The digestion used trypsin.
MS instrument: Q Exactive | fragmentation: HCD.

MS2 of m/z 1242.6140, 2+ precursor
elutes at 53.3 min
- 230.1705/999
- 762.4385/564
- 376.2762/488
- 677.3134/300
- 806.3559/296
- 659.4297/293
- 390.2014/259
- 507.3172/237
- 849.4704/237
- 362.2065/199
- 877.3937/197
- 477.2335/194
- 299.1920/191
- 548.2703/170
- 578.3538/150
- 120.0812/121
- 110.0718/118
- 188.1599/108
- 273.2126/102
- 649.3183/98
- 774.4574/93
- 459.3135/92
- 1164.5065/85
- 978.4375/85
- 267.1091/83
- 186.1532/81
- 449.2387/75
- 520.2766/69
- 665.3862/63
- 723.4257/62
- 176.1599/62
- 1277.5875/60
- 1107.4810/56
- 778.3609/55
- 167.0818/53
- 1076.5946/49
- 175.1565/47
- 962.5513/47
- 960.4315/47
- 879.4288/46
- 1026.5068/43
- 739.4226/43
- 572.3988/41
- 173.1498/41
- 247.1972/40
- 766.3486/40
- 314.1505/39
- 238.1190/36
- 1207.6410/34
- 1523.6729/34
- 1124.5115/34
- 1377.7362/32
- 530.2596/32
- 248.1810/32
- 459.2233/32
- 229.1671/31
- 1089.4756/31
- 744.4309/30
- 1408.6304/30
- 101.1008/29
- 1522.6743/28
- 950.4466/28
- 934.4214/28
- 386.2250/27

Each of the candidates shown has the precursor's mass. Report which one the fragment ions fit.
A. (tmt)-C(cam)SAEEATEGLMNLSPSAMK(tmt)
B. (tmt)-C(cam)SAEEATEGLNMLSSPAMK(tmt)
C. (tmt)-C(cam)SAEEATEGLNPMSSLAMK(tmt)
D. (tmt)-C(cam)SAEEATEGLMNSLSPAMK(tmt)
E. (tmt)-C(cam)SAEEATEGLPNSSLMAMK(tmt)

Select A ((tmt)-C(cam)SAEEATEGLMNLSPSAMK(tmt)). Series b and y, matched ions: 22 for A, 19 for B, 15 for C, 20 for D and 15 for E.

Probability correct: 99%
Labelled peaks: 230.1705 -> intact tag; 762.4385 -> y5; 376.2762 -> y1; 677.3134 -> b4; 806.3559 -> b5; 390.2014 -> b1; 507.3172 -> y2; 849.4704 -> y6; 362.2065 -> a1; 877.3937 -> b6; 477.2335 -> b2; 548.2703 -> b3; 578.3538 -> y3; 649.3183 -> a4; 1164.5065 -> b9; 978.4375 -> b7; 449.2387 -> a2; 520.2766 -> a3; 665.3862 -> y4; 1277.5875 -> b10; 1107.4810 -> b8; 778.3609 -> a5; 1076.5946 -> y8; 962.5513 -> y7; 960.4315 -> b7-H2O; 1207.6410 -> y9; 1523.6729 -> b12+i; 1377.7362 -> y11; 530.2596 -> b3-H2O; 459.2233 -> b2-H2O; 1089.4756 -> b8-H2O; 744.4309 -> y5-H2O; 1408.6304 -> b11; 1522.6743 -> b12; 950.4466 -> a7